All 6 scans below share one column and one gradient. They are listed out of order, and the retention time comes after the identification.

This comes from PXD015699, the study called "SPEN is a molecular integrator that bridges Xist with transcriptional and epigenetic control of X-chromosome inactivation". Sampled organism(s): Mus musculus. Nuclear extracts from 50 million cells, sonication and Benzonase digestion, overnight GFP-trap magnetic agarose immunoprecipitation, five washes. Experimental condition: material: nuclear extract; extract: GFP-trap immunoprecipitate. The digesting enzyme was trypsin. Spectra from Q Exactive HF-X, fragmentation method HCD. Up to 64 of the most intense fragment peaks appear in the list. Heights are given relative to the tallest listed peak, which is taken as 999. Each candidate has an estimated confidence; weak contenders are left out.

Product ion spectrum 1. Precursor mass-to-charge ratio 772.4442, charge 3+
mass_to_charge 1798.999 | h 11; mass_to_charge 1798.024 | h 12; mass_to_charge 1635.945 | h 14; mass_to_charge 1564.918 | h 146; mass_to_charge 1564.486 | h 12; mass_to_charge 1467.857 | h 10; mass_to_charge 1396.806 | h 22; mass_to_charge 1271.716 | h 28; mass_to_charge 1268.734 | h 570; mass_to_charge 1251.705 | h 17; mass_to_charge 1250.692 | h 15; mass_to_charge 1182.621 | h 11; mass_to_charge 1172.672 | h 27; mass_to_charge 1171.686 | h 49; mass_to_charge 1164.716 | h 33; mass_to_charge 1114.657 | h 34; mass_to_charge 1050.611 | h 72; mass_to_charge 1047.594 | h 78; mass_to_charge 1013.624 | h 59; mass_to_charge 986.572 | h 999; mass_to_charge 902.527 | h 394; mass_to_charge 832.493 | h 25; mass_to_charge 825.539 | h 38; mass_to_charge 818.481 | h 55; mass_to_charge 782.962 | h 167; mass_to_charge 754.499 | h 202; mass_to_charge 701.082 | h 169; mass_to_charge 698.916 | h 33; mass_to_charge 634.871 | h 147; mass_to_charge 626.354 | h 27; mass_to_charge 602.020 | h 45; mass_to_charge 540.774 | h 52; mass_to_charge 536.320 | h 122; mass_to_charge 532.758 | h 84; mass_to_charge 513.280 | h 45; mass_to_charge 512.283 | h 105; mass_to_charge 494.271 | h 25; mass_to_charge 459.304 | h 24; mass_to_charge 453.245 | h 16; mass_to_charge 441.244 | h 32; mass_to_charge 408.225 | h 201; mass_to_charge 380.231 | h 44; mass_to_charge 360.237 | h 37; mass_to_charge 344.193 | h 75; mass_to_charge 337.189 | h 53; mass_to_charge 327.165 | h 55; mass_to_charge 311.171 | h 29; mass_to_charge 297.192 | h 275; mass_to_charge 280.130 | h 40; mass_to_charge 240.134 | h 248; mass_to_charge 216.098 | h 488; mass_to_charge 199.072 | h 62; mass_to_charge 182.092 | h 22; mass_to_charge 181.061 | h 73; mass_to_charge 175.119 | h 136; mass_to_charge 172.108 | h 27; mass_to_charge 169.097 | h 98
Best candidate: SQKPAPAAPAKPGTSTAPVVVGKR (very strong)
Peak labels:
- 986.572: y(21)^2
- 1268.734: y(13)
- 216.098: b(2)
- 902.527: y(19)^2
- 297.192: int(KPA)
- 240.134: int(APA)
- 754.499: y(7)
- 408.225: int(PAPAA)
- 782.962: y(16)^2
- 634.871: y(13)^2
- 1564.918: y(16)
- 175.119: y(1)
- 536.320: int(PAAPAK)
- 512.283: b(5)
- 169.097: int(PA)
- 1047.594: b(11)
- 344.193: b(3)
- 1050.611: y(22)^2
- 199.072: b(2)-NH3
- 818.481: y(17)^2
- 327.165: b(3)-NH3
- 337.189: int(PAPA)
- 1171.686: y(12)
- 825.539: y(8)
- 360.237: y(3)
- 1114.657: y(11)
- 698.916: y(14)^2
- 441.244: b(4)
- 311.171: int(APAA)
- 172.108: y(3)-NH3^2
- 626.354: y(13)-NH3^2
- 494.271: b(5)-H2O
- 459.304: y(4)
- 1251.705: y(13)-NH3
- 1635.945: y(17)
- 1467.857: y(15)
RT (min): 27.6

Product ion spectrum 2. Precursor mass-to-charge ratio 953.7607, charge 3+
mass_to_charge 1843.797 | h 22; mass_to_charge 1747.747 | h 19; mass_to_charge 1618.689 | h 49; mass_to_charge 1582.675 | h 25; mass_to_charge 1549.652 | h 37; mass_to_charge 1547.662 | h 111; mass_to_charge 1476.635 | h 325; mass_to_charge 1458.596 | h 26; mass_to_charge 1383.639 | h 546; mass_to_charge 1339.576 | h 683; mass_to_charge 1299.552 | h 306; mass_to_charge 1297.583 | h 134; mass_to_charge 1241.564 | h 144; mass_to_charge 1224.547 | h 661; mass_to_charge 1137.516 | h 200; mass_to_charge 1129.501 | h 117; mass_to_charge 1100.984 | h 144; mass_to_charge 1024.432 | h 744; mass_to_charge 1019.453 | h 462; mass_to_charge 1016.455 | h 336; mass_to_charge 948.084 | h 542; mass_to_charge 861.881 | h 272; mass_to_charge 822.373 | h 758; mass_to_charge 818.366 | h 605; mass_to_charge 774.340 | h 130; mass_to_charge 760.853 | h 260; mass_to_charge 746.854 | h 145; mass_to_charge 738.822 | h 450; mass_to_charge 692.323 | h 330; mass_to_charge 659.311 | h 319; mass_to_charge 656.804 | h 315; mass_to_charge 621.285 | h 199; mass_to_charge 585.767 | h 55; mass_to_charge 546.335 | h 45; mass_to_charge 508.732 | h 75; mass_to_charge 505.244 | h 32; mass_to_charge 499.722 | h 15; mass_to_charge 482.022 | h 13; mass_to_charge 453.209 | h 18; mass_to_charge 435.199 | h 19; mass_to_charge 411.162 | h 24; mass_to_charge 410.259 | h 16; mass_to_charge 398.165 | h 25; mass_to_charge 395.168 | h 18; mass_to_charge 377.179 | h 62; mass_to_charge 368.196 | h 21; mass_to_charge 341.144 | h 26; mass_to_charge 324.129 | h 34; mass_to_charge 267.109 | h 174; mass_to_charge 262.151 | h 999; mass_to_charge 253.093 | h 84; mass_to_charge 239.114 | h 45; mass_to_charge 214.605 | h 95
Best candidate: HETYRGNASPGAAAHDSISDYGPQDSR (very strong)
Peak labels:
- 262.151: y(2)
- 822.373: y(7)
- 1024.432: y(9)
- 1339.576: y(12)
- 1224.547: y(11)
- 818.366: b(16)^2
- 1383.639: b(14)
- 948.084: parent-NH3^3
- 1019.453: b(20)^2
- 738.822: y(13)^2
- 1016.455: b(9)
- 692.323: b(14)^2
- 1476.635: y(13)
- 659.311: y(6)
- 656.804: b(13)^2
- 861.881: b(17)^2
- 760.853: b(15)^2
- 1137.516: y(10)
- 621.285: b(12)^2
- 267.109: b(2)
- 1100.984: b(21)^2
- 1241.564: b(12)
- 774.340: y(14)^2
- 1129.501: b(22)^2
- 1547.662: y(14)
- 253.093: int(HD)
- 508.732: b(9)^2
- 377.179: y(3)
- 585.767: b(11)^2
- 239.114: a(2)
- 324.129: int(AHD)
- 341.144: int(PQD)
- 398.165: int(GPQD)
- 411.162: int(AHDS)
- 453.209: int(HDSI)
- 395.168: int(AAHD)
- 499.722: b(9)-H2O^2
RT (min): 31.3

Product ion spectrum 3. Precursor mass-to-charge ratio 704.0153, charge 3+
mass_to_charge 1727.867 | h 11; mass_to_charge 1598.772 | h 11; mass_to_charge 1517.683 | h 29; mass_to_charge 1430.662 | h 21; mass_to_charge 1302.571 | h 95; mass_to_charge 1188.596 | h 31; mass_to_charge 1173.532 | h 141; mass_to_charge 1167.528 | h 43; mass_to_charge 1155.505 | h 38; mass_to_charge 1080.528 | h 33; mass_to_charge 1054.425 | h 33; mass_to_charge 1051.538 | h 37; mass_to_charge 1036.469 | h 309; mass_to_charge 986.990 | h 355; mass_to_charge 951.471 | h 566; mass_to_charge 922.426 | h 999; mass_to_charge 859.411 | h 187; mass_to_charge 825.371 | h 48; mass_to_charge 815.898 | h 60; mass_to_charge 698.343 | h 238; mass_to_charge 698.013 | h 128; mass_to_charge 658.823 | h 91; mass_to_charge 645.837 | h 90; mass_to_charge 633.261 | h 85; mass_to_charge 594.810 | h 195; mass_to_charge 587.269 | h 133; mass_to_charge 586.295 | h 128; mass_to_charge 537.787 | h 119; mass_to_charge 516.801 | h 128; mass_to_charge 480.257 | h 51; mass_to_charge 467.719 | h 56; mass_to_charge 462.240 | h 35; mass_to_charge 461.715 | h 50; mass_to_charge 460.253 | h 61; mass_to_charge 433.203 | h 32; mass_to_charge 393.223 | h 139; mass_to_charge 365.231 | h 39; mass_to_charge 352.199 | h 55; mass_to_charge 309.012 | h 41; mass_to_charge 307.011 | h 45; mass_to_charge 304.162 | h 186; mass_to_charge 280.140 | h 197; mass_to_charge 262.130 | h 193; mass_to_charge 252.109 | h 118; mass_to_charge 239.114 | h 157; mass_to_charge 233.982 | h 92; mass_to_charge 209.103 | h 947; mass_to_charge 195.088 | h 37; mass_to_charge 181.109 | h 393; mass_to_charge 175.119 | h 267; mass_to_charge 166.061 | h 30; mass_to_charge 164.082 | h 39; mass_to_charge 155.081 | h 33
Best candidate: HAALSLSKEHNPTQYEER (very strong)
Peak labels:
- 922.426: y(7)
- 209.103: b(2)
- 951.471: y(16)^2
- 181.109: a(2)
- 986.990: y(17)^2
- 1036.469: y(8)
- 175.119: y(1)
- 698.343: parent-NH3^3
- 280.140: b(3)
- 594.810: b(11)^2
- 262.130: b(3)-H2O
- 859.411: y(14)^2
- 304.162: y(2)
- 1173.532: y(9)
- 393.223: b(4)
- 587.269: y(9)^2
- 586.295: b(11)-NH3^2
- 698.013: parent-H2O^3
- 537.787: b(10)^2
- 252.109: int(HN)
- 1302.571: y(10)
- 460.253: b(9)-H2O^2
- 815.898: y(13)^2
- 480.257: b(5)
- 461.715: y(7)^2
- 825.371: y(6)
- 365.231: a(4)
- 433.203: y(3)
- 1517.683: y(12)
- 1430.662: y(11)
RT (min): 28.0

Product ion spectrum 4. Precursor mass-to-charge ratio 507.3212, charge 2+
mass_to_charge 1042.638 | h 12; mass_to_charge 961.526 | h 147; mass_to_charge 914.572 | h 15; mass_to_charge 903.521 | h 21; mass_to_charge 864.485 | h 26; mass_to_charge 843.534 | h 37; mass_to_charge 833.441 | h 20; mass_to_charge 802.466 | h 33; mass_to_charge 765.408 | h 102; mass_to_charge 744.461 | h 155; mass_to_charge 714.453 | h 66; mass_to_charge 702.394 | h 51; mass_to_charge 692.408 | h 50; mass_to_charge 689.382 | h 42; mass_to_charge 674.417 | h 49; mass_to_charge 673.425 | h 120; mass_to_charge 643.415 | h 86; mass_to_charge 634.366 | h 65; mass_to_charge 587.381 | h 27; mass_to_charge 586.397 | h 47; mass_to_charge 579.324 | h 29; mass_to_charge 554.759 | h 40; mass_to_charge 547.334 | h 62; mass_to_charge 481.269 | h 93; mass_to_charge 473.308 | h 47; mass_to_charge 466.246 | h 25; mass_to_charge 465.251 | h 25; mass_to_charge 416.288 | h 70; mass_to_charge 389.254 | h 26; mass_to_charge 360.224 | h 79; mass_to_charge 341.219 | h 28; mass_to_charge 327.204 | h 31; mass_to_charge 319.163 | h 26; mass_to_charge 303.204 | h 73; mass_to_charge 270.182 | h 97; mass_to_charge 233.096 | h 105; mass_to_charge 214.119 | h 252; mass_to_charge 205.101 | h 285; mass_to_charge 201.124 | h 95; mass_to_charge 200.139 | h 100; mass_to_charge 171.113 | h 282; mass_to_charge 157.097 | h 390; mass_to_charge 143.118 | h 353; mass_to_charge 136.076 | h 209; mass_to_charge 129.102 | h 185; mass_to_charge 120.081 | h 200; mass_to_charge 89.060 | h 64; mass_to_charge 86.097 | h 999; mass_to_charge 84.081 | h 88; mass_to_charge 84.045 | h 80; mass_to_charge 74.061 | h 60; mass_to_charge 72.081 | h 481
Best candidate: GLVASLINVK (very strong)
Peak labels:
- 86.097: Imm-L/I
- 72.081: Imm-V
- 143.118: a(2)
- 171.113: b(2)
- 214.119: int(NV)
- 129.102: y(1)-H2O
- 744.461: y(7)
- 673.425: y(6)
- 270.182: b(3)
- 201.124: int(SL)
- 84.081: Imm-K-NH3
- 360.224: y(3)
- 473.308: y(4)
- 586.397: y(5)
- 843.534: y(8)
- 327.204: int(INV)
- 341.219: b(4)
Looks chimeric with: LLIHQSLAGGIIGVK (3+), giving y(3) 303.204, y(4) 416.288, y(7) 643.415, b(6) 692.408, y(8) 714.453, y(10) 914.572
RT (min): 61.9

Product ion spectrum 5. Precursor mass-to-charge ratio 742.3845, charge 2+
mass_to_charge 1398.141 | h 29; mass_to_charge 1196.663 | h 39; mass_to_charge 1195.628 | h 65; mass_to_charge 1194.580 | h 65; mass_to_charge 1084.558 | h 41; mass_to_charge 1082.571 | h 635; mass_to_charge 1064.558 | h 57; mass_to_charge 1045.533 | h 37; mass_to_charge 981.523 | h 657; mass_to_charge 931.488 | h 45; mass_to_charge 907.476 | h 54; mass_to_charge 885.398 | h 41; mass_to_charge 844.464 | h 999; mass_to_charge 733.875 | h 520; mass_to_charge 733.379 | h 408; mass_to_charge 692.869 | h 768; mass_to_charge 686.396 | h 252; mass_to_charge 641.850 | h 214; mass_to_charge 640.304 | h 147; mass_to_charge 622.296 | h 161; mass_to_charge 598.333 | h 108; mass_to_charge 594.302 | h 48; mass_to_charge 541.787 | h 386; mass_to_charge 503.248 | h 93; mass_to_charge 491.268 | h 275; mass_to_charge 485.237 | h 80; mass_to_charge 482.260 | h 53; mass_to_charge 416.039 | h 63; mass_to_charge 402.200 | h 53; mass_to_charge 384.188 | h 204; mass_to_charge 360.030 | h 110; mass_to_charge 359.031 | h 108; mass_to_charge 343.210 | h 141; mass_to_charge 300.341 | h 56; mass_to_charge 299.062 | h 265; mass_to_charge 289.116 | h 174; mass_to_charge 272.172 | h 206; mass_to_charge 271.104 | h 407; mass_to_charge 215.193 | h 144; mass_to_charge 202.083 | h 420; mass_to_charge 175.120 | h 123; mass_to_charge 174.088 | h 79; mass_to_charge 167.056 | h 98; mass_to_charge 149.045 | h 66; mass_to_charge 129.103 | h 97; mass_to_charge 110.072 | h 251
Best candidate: NSSITHGTGGTKAPR (very strong)
Peak labels:
- 844.464: y(9)
- 981.523: y(10)
- 1082.571: y(11)
- 733.875: parent-NH3^2
- 202.083: b(2)
- 733.379: parent-H2O^2
- 271.104: b(3)-H2O
- 541.787: y(11)^2
- 491.268: y(10)^2
- 686.396: y(7)
- 110.072: Imm-H
- 641.850: y(13)^2
- 272.172: y(2)
- 384.188: b(4)-H2O
- 289.116: b(3)
- 622.296: b(6)-H2O
- 640.304: b(6)
- 343.210: y(3)
- 175.120: y(1)
- 598.333: y(12)^2
- 503.248: b(5)
- 485.237: b(5)-H2O
- 174.088: a(2)
- 1194.580: b(13)-H2O
- 1064.558: y(11)-H2O
- 402.200: b(4)
- 482.260: y(10)-H2O^2
RT (min): 17.8

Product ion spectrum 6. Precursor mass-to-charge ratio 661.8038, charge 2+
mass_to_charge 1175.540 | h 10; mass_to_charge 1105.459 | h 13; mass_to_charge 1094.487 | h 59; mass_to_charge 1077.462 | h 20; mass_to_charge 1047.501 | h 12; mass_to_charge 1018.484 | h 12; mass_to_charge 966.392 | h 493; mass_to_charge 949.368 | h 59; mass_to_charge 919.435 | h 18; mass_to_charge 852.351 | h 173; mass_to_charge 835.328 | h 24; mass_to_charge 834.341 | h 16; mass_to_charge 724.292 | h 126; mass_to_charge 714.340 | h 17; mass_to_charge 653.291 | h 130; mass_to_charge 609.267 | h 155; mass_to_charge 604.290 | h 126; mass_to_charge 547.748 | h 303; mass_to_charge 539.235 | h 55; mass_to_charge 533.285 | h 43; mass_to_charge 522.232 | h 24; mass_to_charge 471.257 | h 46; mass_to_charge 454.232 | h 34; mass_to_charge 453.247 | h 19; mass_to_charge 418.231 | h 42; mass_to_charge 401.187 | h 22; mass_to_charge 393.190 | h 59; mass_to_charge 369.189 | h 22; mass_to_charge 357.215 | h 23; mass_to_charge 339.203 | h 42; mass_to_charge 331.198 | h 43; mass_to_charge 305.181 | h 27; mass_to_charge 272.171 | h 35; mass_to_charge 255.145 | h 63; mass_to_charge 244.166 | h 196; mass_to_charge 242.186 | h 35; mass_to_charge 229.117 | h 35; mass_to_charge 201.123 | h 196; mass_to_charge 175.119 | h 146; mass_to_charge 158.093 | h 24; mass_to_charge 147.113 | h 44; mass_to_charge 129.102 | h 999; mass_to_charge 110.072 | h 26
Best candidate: DLKNQDSESMR (very strong)
Peak labels:
- 966.392: y(8)
- 547.748: y(9)^2
- 201.123: a(2)
- 852.351: y(7)
- 609.267: y(5)
- 175.119: y(1)
- 653.291: parent-NH3^2
- 724.292: y(6)
- 604.290: y(10)^2
- 949.368: y(8)-NH3
- 393.190: y(3)
- 1094.487: y(9)
- 539.235: y(9)-NH3^2
- 471.257: b(4)
- 339.203: b(3)-H2O
- 229.117: b(2)
- 242.186: int(LK)
- 454.232: b(4)-NH3
- 522.232: y(4)
- 158.093: y(1)-NH3
- 835.328: y(7)-NH3
- 357.215: b(3)
- 401.187: b(7)^2
- 1077.462: y(9)-NH3
- 453.247: b(4)-H2O
- 714.340: b(6)
- 834.341: y(7)-H2O
RT (min): 21.8